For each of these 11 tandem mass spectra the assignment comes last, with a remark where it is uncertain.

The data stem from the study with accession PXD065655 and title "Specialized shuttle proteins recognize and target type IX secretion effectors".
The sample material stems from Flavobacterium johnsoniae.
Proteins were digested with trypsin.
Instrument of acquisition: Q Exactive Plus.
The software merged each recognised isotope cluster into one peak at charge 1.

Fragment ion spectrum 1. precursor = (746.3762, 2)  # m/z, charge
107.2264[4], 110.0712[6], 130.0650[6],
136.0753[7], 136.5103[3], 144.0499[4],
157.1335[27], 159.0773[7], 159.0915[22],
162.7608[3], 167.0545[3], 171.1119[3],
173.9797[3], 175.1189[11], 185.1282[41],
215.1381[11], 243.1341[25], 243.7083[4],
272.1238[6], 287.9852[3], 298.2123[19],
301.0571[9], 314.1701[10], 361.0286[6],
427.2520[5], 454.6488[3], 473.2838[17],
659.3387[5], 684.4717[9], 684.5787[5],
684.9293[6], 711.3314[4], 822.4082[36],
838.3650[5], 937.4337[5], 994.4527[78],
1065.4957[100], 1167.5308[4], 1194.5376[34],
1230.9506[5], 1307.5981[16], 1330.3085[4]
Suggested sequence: ALLEAGDYE(+57.02)GLQR
Probability correct: 75%
Alternatives: other (prob. 25%)
Ions assigned: 136.0753 (immonium Y); 157.1335 (a_2); 171.1119 (int(GL)); 175.1189 (y_1); 185.1282 (b_2); 215.1381 (int(LE-28)); 243.1341 (int(LE)); 298.2123 (b_3); 314.1701 (int(LEA)); 427.2520 (b_4); 473.2838 (y_4); 659.3387 (y_5); 822.4082 (y_6); 937.4337 (y_7); 994.4527 (y_8); 1065.4957 (y_9); 1194.5376 (y_10)

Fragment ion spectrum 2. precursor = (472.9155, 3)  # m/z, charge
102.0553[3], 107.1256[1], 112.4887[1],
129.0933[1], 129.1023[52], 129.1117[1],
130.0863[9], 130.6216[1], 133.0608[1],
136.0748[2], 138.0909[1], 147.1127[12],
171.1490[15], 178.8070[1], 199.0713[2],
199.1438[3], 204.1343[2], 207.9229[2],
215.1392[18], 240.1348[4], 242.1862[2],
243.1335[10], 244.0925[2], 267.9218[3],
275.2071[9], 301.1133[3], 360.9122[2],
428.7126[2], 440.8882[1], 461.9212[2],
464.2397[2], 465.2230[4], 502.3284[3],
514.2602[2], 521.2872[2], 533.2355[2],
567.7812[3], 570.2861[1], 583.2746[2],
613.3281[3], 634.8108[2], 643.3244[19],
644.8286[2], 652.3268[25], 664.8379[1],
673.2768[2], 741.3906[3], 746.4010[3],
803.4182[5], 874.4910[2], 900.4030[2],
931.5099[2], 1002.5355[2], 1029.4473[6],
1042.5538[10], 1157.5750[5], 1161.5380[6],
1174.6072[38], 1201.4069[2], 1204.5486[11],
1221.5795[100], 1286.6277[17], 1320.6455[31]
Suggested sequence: LEDQKD(+57.02)ENIKK
Probability correct: 35%
Alternatives: LEDQKDE(+57.02)NIKK (prob. 30%); LED(+57.02)QKDENIKK (prob. 5%); other (prob. 30%)
Localization is not certain.
Ions assigned for the first candidate: 102.0553 (immonium E); 129.1023 (y_1-18); 130.0863 (y_1-17); 147.1127 (y_1); 215.1392 (a_2); 243.1335 (b_2); 275.2071 (y_2); 502.3284 (y_4); 521.2872 (y_8-18^2+); 643.3244 (y_10-18^2+); 652.3268 (y_10^2+); 803.4182 (y_6); 931.5099 (y_7); 1029.4473 (b_8); 1042.5538 (y_8-17); 1157.5750 (y_9-17); 1174.6072 (y_9); 1286.6277 (y_10-17)

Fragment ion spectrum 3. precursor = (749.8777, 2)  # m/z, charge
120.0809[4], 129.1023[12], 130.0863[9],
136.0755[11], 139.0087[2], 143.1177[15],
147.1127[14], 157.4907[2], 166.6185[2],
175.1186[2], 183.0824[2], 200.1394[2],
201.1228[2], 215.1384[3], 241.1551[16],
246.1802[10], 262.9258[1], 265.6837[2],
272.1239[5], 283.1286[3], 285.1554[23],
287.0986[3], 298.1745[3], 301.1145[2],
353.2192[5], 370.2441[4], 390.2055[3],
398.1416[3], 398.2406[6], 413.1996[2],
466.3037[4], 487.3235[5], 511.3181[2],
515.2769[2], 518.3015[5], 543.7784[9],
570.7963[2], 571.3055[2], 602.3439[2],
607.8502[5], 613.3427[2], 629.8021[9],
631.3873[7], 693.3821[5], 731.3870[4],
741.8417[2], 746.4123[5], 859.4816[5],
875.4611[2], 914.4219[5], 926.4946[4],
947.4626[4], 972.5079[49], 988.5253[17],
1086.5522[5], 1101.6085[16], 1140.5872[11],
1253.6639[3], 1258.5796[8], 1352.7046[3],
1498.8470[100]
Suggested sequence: (+27.99)-IVGDNPEDIKNTR
Probability correct: 80%
Alternatives: other (prob. 20%)
Ions assigned: 175.1186 (y_1); 241.1551 (b_2); 272.1239 (int(VGD)); 287.0986 (int(GDN)); 298.1745 (b_3); 390.2055 (y_3); 413.1996 (b_4); 518.3015 (y_4); 543.7784 (y_9^2+); 629.8021 (y_11^2+); 631.3873 (y_5); 746.4123 (y_6); 875.4611 (y_7); 972.5079 (y_8); 1086.5522 (y_9)

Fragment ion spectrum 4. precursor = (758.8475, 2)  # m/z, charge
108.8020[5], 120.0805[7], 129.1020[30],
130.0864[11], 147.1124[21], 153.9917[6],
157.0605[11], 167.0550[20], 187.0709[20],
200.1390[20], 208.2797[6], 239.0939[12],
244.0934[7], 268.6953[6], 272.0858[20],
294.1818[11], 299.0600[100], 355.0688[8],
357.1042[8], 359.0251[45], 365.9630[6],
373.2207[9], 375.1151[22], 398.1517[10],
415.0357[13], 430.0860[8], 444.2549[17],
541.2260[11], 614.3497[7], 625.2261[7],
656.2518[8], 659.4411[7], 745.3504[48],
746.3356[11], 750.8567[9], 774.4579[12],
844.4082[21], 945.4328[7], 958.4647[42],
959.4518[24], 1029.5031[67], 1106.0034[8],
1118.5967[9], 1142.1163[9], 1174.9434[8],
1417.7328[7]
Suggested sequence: SDGDLANVED(+57.02)APTR
Probability correct: 40%
Alternatives: SDGDLANVE(+57.02)DAPTR (prob. 35%); other (prob. 25%)
Localization is not certain.
Ions assigned for the first candidate: 357.1042 (b_4-18); 373.2207 (y_3); 375.1151 (b_4); 444.2549 (y_4); 541.2260 (b_6-18); 656.2518 (b_7-17); 745.3504 (y_6); 844.4082 (y_7); 958.4647 (y_8); 1029.5031 (y_9)

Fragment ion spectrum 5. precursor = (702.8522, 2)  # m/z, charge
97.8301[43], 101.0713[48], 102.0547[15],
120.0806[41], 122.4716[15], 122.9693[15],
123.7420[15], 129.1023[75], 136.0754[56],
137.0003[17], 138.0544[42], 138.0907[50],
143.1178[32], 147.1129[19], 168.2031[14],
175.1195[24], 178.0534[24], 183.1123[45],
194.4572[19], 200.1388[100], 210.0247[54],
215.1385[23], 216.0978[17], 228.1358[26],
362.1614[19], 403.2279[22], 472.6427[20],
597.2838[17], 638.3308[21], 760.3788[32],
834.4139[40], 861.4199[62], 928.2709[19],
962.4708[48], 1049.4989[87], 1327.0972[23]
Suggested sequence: NLQSTTIT(+27.99)DEVR
Probability correct: 85%
Alternatives: other (prob. 15%)
Calculated mass: 1403.6892 Da | From protein: Predicted pyrophosphatase or phosphodiesterase, AlkP superfamily (SAMN05444388_102662, A0A1M5JRF8)
Ions assigned: 101.0713 (immonium Q); 102.0547 (immonium E); 175.1195 (y_1); 200.1388 (a_2); 228.1358 (b_2); 403.2279 (y_3); 760.3788 (y_6); 861.4199 (y_7); 962.4708 (y_8); 1049.4989 (y_9)

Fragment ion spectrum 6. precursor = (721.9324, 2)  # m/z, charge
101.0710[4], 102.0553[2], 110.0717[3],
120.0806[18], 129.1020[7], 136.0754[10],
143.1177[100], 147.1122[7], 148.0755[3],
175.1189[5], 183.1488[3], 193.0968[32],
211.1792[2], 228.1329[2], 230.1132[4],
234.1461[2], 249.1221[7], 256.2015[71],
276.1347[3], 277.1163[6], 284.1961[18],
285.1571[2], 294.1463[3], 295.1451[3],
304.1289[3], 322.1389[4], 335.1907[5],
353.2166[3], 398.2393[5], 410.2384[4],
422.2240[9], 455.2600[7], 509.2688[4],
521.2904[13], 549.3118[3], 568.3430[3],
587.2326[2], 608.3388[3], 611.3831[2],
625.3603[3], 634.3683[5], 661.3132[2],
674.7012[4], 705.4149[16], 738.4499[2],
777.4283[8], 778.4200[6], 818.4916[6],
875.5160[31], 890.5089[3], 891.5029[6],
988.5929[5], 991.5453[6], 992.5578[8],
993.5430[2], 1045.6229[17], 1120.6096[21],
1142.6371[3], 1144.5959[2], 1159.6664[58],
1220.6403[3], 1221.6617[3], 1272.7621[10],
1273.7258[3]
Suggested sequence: (+57.02)-ILNGLGIAIVSTSK
Probability correct: 75%
Alternatives: other (prob. 25%)
Ions assigned: 129.1020 (y_1-18); 143.1177 (a_1); 147.1122 (y_1); 228.1329 (int(LN)); 234.1461 (y_2); 256.2015 (a_2); 284.1961 (b_2); 285.1571 (int(LNG)); 335.1907 (y_3); 398.2393 (b_3); 422.2240 (y_4); 455.2600 (b_4); 521.2904 (y_5); 568.3430 (b_5); 608.3388 (b_6-17); 625.3603 (b_6); 634.3683 (y_6); 705.4149 (y_7); 738.4499 (b_7); 818.4916 (y_8); 875.5160 (y_9); 988.5929 (y_10); 1045.6229 (y_11); 1142.6371 (y_12-17); 1159.6664 (y_12); 1272.7621 (y_13)

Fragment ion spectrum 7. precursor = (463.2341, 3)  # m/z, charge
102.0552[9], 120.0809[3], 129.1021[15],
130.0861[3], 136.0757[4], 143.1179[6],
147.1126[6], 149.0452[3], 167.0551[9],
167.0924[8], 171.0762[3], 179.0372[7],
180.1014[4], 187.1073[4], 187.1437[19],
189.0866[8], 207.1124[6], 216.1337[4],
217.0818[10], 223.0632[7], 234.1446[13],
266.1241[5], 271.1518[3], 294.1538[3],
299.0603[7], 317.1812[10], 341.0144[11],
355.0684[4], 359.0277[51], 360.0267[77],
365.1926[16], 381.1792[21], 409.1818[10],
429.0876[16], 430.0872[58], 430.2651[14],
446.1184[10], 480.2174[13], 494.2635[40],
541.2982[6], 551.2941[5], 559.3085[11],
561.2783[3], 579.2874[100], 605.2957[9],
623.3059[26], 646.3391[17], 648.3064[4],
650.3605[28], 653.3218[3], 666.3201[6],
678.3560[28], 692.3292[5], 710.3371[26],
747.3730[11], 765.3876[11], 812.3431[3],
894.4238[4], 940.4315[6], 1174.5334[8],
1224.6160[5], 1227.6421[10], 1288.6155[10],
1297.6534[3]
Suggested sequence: VAH(+57.02)VDVSEIM(+15.99)SK
Probability correct: 40%
Alternatives: (+57.02)-VAHVDVSEIM(+15.99)SK (prob. 30%); other (prob. 30%)
Localization is not certain.
Ions assigned for the first candidate: 102.0552 (immonium E); 129.1021 (y_1-18); 130.0861 (y_1-17); 143.1179 (a_2); 147.1126 (y_1); 216.1337 (y_2-18); 234.1446 (y_2); 317.1812 (y_3-64); 365.1926 (b_3); 381.1792 (y_3); 409.1818 (int(H(+57.02)VD)); 430.2651 (y_4-64); 480.2174 (int(AH(+57.02)VD)); 494.2635 (y_4); 551.2941 (a_5); 559.3085 (y_5-64); 561.2783 (b_5-18); 579.2874 (b_5); 605.2957 (y_5-18); 623.3059 (y_5); 646.3391 (y_6-64); 650.3605 (a_6); 678.3560 (b_6); 692.3292 (y_6-18); 710.3371 (y_6); 747.3730 (b_7-18); 765.3876 (b_7); 894.4238 (b_8); 1224.6160 (y_11-64); 1288.6155 (y_11)

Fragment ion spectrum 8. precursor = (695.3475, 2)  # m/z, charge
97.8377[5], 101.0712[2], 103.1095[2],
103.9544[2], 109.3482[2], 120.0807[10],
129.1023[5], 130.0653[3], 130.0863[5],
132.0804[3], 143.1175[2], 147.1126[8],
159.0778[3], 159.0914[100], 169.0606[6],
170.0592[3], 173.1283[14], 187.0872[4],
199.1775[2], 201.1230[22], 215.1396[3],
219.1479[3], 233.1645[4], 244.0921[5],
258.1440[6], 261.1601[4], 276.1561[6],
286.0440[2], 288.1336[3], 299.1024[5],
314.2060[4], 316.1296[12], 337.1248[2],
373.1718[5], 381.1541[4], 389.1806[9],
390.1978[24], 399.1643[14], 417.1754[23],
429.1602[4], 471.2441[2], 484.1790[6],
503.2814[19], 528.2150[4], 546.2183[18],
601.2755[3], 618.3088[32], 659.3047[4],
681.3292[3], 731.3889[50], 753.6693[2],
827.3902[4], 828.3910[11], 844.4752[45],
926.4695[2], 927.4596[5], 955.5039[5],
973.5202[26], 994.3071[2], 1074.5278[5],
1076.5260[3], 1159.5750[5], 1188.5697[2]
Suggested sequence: (+27.99)-TTWEIIDLNEK
Probability correct: 85%
Alternatives: other (prob. 15%)
Calculated mass: 1388.6824 Da
Ions assigned: 129.1023 (y_1-18); 130.0863 (y_1-17); 147.1126 (y_1); 159.0914 (immonium W); 244.0921 (int(NE)); 258.1440 (y_2-18); 276.1561 (y_2); 288.1336 (int(TW)); 316.1296 (int(WE)); 373.1718 (y_3-17); 389.1806 (a_3); 390.1978 (y_3); 399.1643 (b_3-18); 417.1754 (b_3); 471.2441 (int(EIID)); 503.2814 (y_4); 546.2183 (b_4); 618.3088 (y_5); 659.3047 (b_5); 731.3889 (y_6); 844.4752 (y_7); 955.5039 (y_8-18); 973.5202 (y_8)

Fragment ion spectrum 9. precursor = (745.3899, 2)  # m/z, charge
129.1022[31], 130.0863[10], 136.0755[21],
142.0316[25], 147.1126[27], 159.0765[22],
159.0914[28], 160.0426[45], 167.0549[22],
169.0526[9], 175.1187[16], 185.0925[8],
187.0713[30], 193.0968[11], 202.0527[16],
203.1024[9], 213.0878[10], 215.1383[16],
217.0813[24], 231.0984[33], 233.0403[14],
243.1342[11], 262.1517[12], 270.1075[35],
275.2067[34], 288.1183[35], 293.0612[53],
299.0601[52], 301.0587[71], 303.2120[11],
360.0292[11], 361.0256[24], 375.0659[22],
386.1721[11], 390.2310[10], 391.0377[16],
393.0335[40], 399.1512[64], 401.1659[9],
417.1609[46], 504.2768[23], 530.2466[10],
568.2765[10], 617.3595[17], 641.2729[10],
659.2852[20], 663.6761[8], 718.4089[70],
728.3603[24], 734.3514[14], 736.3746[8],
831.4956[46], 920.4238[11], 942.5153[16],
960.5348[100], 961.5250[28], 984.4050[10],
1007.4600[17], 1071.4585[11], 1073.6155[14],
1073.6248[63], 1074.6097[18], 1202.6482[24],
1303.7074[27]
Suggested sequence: DATEIEITLNN(+0.98)KK
Probability correct: 95%
Calculated mass: 1488.7672 Da | From protein: Do/DeqQ family serine protease (SAMN05444388_102658, A0A1M5JSQ4)
Ions assigned: 129.1022 (y_1-18); 130.0863 (y_1-17); 147.1126 (y_1); 159.0765 (a_2); 187.0713 (b_2); 203.1024 (int(TE-28)); 213.0878 (int(TE-18)); 215.1383 (int(IT)); 231.0984 (int(TE)); 243.1342 (int(EI)); 270.1075 (b_3-18); 275.2067 (y_2); 288.1183 (b_3); 390.2310 (y_3); 399.1512 (b_4-18); 417.1609 (b_4); 504.2768 (y_4); 530.2466 (b_5); 617.3595 (y_5); 641.2729 (b_6-18); 659.2852 (b_6); 718.4089 (y_6); 831.4956 (y_7); 942.5153 (y_8-18); 960.5348 (y_8); 1073.6155 (y_9); 1074.6097 (y_9 iso1); 1202.6482 (y_10); 1303.7074 (y_11)

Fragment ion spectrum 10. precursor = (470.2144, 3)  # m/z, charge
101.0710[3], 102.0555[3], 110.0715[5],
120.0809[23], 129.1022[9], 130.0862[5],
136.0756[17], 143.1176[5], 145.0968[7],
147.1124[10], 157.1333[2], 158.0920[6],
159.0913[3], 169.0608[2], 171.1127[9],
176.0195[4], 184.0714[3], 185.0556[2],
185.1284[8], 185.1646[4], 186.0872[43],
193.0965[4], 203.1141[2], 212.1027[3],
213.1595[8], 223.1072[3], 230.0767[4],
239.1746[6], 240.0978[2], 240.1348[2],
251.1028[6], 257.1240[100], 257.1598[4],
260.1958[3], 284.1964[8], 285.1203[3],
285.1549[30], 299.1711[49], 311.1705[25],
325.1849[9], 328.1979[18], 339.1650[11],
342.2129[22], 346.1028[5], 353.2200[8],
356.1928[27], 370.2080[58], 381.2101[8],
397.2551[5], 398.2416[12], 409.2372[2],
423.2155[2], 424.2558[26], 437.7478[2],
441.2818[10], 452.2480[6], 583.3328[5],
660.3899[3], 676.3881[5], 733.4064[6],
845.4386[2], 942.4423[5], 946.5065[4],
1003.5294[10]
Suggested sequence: NDGYNDFWHIK
Probability correct: 90%
Calculated mass: 1407.6208 Da | From protein: PKD domain containing protein (Fjoh_1123, A5FKW5)
Ions assigned: 110.0715 (immonium H); 120.0809 (immonium F); 129.1022 (y_1-18); 130.0862 (y_1-17); 136.0756 (immonium Y); 147.1124 (y_1); 159.0913 (immonium W); 230.0767 (b_2); 260.1958 (y_2); 397.2551 (y_3); 423.2155 (y_6^2+); 583.3328 (y_4); 942.4423 (y_7-17)

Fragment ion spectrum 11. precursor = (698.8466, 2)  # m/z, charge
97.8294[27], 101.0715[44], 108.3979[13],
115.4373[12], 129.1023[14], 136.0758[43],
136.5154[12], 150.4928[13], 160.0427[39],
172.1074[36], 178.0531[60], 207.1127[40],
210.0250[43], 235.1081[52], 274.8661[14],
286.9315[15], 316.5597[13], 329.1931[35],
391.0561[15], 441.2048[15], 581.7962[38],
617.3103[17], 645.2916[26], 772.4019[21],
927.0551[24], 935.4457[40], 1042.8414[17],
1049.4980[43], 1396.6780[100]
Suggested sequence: YALNYKE(+57.02)EGPR
Probability correct: 40%
Alternatives: YALNYKEE(+57.02)GPR (prob. 25%); YALNYK(+57.02)EEGPR (prob. 10%); other (prob. 25%)
Localization is not certain.
Ions assigned for the first candidate: 136.0758 (immonium Y); 207.1127 (a_2); 235.1081 (b_2); 329.1931 (y_3); 441.2048 (y_4-17); 581.7962 (y_9^2+); 617.3103 (y_10^2+); 772.4019 (y_6); 935.4457 (y_7); 1049.4980 (y_8); 1396.6780 (precursor)